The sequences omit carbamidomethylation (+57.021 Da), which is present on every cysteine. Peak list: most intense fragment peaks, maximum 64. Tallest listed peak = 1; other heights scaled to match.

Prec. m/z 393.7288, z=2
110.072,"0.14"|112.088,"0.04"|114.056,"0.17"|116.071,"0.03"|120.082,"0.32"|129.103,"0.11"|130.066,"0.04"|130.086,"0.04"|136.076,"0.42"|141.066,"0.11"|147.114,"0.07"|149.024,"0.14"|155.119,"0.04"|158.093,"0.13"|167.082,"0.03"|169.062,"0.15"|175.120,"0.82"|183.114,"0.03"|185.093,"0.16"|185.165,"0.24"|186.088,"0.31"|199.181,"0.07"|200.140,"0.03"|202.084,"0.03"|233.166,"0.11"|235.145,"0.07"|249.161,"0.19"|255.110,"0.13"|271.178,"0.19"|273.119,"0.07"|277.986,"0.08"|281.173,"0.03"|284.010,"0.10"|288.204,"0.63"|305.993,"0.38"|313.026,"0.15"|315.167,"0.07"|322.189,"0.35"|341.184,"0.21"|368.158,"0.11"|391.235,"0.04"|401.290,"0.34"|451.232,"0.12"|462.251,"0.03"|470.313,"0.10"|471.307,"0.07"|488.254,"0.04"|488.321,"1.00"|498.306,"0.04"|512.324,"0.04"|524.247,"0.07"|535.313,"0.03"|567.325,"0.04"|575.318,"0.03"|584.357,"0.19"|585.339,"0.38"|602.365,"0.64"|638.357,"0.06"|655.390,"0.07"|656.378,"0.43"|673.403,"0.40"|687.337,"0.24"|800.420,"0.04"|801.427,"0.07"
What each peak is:
- 175.120: y1
- 288.204: y2
- 401.290: y3
- 488.321: y4
- 602.365: y5
- 673.403: y6
- 114.056: b1
- 185.093: b2
- 158.093: y1-NH3
- 271.178: y2-NH3
- 470.313: y4-H2O
- 584.357: y5-H2O
- 585.339: y5-NH3
- 655.390: y6-H2O
- 656.378: y6-NH3
- 167.082: b2-H2O
- 368.158: b4-H2O
- 186.088: AN internal
- 202.084: NS internal
- 255.110: ANS-H2O internal
- 273.119: ANS internal
- 315.167: NSL internal
- 112.088: Imm-R-NH3
Top candidate: (ac)-AANSLLR
Estimated confidence: confident
Competing matches: none
Mods: acetylation on the N-terminus; Formula: C33H59N11O11; Calculated mass: 785.4396 Da; Intensity explained: 58%; From protein: Guanine nucleotide-binding protein-like 1 (GNL1, P36915); Residues: 501-507; Precursor neutral mass: 785.443 Da; Order taken from the database: none

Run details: Source organism: Homo sapiens. The digest was prepared with trypsin. Fragmentation | HCD.